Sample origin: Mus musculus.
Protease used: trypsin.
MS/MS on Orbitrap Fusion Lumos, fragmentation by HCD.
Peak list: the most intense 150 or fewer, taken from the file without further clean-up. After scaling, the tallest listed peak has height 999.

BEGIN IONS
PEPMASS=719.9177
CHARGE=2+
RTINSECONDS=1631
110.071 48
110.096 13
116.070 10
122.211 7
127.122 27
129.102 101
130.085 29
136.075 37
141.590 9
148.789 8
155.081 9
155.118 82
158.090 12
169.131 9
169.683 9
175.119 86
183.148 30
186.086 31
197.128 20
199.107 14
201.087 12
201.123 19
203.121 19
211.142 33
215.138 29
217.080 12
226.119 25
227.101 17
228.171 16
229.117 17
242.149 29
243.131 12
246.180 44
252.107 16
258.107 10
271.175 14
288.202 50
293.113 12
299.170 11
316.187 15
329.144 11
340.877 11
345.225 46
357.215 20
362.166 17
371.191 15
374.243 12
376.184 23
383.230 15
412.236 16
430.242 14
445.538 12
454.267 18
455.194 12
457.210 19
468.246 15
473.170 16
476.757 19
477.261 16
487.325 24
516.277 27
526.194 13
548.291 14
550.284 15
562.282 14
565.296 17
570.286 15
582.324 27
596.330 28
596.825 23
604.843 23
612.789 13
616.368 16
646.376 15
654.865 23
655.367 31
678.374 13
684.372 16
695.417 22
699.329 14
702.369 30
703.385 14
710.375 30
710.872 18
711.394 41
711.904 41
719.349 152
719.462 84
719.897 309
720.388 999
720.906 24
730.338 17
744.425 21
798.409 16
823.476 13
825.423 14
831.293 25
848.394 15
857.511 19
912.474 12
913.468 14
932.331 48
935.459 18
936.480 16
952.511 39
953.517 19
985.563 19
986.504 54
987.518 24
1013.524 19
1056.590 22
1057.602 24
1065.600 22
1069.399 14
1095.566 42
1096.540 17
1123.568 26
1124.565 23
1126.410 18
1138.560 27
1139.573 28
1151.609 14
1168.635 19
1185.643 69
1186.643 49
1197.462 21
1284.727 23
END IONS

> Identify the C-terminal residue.
Lysine (K).

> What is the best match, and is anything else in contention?
[+26.0157]-KVEAQLQELQVK (prob. 90%)

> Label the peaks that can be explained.
127.122 is a1; 129.102 is y1-H2O; 130.085 is y1-NH3; 155.118 is b1; 228.171 is y2-H2O; 246.180 is y2; 329.144 is internal EAQ; 357.215 is y3-NH3; 371.191 is internal LQE; 374.243 is y3; 383.230 is b3; 412.236 is b7++; 454.267 is b4; 468.246 is b8-NH3++; 476.757 is b8++; 477.261 is b8++ 13C; 487.325 is y4; 565.296 is b5-NH3; 582.324 is b5; 616.368 is y5; 678.374 is b6-NH3; 695.417 is b6; 711.394 is precursor-NH3++; 744.425 is y6; 823.476 is b7; 857.511 is y7; 952.511 is b8; 953.517 is b8 13C; 985.563 is y8; 1056.590 is y9; 1057.602 is y9 13C; 1065.600 is b9; 1168.635 is y10-NH3; 1185.643 is y10; 1186.643 is y10 13C; 1284.727 is y11